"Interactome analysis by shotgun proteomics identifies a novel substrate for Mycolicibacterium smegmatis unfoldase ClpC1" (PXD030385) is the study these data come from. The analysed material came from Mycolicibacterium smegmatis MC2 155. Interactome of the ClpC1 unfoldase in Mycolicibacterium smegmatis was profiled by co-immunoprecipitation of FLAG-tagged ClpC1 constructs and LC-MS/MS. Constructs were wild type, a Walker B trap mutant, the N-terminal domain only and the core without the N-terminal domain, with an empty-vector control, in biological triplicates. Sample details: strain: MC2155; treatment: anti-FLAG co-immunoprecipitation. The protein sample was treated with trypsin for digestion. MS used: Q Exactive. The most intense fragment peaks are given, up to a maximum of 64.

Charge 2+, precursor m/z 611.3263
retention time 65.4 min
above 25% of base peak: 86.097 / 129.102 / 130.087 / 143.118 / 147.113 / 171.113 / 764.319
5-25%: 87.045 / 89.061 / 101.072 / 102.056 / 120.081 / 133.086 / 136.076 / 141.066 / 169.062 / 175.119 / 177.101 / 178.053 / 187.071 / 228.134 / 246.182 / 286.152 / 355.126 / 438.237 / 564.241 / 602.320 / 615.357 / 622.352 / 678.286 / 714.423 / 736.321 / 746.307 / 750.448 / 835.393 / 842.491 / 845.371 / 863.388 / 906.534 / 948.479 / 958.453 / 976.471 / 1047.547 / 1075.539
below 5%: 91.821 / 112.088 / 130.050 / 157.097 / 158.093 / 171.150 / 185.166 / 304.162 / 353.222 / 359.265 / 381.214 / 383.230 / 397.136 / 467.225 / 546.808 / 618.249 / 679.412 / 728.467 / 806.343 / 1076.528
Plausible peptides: no peptide assigned